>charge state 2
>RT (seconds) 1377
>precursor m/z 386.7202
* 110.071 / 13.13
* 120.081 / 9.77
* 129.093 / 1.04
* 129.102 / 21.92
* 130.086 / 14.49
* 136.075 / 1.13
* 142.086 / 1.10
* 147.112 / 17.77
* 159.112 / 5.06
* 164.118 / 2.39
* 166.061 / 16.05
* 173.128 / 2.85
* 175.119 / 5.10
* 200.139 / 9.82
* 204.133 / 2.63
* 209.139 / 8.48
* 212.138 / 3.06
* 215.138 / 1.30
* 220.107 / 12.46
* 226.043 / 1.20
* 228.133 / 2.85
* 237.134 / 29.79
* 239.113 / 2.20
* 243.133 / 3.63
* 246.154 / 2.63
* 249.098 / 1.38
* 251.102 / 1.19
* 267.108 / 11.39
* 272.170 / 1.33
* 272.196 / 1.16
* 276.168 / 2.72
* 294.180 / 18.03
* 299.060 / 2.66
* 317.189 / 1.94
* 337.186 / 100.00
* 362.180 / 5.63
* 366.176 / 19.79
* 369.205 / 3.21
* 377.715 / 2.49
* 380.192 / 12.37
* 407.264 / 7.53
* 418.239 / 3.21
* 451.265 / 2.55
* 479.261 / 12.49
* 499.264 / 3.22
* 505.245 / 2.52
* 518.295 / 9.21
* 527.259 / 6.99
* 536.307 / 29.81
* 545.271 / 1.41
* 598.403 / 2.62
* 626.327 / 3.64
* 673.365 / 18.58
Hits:
#1 VHEIFK (0.98)
PTMs: none
Molecular formula: C37H57N9O9
Monoisotopic mass: 771.4279 Da
Share of listed intensity explained: 80%
Protein: DNA-directed RNA polymerase II subunit RPB1 (POLR2A, P24928)
Precursor neutral mass: 771.426 Da
Peak annotations: [(110.071, "H immonium"), (120.081, "F immonium"), (129.102, "y1-H2O"), (130.086, "y1-NH3"), (147.112, "y1"), (209.139, "a2"), (215.138, "internal EI-CO"), (237.134, "b2"), (239.113, "internal HE-CO"), (243.133, "internal EI"), (249.098, "internal HE-H2O"), (267.108, "internal HE"), (276.168, "y2-H2O"), (294.180, "y2"), (337.186, "y5^2"), (362.180, "internal HEI-H2O"), (366.176, "b3"), (377.715, "p-H2O^2"), (380.192, "internal HEI"), (407.264, "y3"), (451.265, "a4"), (479.261, "b4"), (518.295, "y4-H2O"), (527.259, "internal HEIF"), (536.307, "y4"), (626.327, "b5"), (673.365, "y5")]

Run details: The material is from Homo sapiens. enzyme=trypsin. Fragmentation used: HCD.